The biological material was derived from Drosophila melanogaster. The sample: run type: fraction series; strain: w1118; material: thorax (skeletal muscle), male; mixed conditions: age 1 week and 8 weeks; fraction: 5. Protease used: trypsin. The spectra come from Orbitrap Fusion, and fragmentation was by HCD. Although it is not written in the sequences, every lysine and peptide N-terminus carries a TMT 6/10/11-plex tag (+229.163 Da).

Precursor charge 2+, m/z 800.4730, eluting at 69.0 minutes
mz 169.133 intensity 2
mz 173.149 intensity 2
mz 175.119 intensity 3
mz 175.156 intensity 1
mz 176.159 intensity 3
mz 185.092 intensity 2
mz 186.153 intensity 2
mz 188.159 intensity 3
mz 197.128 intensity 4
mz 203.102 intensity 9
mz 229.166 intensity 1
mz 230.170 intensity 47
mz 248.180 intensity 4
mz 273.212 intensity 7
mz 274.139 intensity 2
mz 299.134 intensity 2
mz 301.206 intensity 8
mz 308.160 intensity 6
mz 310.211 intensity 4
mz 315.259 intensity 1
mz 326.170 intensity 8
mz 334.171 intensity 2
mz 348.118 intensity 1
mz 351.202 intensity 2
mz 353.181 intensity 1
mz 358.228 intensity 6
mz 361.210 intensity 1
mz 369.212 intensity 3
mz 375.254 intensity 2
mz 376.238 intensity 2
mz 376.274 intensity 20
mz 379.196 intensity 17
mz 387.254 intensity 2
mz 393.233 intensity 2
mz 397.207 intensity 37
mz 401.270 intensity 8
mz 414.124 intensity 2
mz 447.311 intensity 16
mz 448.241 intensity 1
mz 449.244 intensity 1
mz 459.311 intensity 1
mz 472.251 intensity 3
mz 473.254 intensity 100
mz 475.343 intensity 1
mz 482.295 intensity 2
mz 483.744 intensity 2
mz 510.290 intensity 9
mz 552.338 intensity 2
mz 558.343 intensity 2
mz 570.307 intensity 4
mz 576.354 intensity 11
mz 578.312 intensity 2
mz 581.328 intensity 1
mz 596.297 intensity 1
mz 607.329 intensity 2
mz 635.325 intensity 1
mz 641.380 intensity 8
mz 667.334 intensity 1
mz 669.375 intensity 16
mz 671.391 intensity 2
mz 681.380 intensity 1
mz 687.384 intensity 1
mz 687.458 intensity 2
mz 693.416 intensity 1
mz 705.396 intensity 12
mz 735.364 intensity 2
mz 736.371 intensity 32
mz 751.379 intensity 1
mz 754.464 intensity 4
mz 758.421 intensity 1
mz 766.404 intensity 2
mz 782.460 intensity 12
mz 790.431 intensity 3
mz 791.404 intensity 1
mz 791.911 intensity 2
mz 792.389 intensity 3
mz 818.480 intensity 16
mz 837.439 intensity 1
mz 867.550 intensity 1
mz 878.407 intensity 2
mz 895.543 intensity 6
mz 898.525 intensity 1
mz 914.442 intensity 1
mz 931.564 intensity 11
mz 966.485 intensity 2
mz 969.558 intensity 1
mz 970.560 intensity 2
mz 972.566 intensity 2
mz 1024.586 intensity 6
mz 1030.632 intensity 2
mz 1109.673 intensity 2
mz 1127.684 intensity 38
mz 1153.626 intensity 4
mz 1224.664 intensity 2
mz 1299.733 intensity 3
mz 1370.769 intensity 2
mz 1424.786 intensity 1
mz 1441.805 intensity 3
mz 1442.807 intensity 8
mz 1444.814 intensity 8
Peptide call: AGDPVILEEAK
Chance of being right: 99%
Modifications: only the fixed ones; Elemental formula: C66[13C]8H124N14[15N]2O22; Source protein: Aldo-keto reductase 1B (Ar1, M9PF61); Observed mass: 1598.931 Da; Residues whose order the peaks leave open: none
Peak assignments: y(1) at 376.274, y(2) at 447.311, y(3) at 576.354, y(4) at 705.396, y(5) at 818.480, y(6) at 931.564, y(7) at 1030.632, y(8) at 1127.684, y(10) at 1299.733, b(1) at 301.206, b(2) at 358.228, b(3) at 473.254, b(4) at 570.307, b(5) at 669.375, b(6) at 782.460, b(7) at 895.543, b(8) at 1024.586, b(9) at 1153.626, b(10) at 1224.664, y(3)-18 at 558.343, y(4)-18 at 687.384, y(8)-18 at 1109.673, a(1) at 273.212, a(5) at 641.380, a(6) at 754.464, a(7) at 867.550, PV-28 internal at 169.133, PV internal at 197.128, PVI internal at 310.211, PVILE internal at 552.338, PVILEE internal at 681.380, cleaved tag at 230.170